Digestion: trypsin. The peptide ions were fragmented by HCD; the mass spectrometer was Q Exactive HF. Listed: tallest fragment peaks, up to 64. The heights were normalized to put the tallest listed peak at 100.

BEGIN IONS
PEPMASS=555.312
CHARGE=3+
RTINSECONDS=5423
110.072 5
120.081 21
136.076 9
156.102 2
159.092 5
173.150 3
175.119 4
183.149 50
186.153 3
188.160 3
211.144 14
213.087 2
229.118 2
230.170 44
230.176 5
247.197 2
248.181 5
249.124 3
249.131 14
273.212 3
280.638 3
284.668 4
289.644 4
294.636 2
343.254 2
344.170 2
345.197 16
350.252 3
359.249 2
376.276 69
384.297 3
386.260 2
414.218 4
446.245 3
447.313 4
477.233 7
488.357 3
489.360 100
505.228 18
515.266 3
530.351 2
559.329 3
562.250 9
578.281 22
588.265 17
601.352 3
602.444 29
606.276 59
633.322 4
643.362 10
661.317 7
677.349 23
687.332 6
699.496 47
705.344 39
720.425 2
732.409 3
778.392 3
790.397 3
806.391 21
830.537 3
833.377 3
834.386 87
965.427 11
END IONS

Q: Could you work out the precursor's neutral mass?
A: The m/z less the proton mass (1.00728), all multiplied by 3, is 1662.914 Da.

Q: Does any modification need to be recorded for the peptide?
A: Reportable modification: yes; a TMT 6/10/11-plex tag on the N-terminus, carbamidomethylation on C2 and a TMT 6/10/11-plex tag on K10.

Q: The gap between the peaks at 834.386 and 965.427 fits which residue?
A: The spacing of 131.041 matches methionine (M), whose residue mass is 131.040.

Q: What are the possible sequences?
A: (+229.16)-DC(+57.02)TVEMPILK(+229.16) (high)

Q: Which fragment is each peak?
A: int(PI-CO) (183.15), int(PI) (211.14), int(VE) (229.12), intact tag (230.17), b1+ (345.20), y4++ (350.25), y1-NH3+ (359.25), y1+ (376.28), a2+ (477.23), y2+ (489.36), b2+ (505.23), a3+ (578.28), b3-H2O+ (588.27), y3+ (602.44), b3+ (606.28), a4+ (677.35), b4-H2O+ (687.33), y4+ (699.50), b4+ (705.34), a5+ (806.39), y5+ (830.54), b5+ (834.39), b6+ (965.43)

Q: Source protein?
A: C-terminal-binding protein 1 (CTBP1, Q13363), residues 37 to 46; number of other genes with the same peptide: 1.

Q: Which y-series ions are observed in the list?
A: y1, y2, y3, y4 and y5.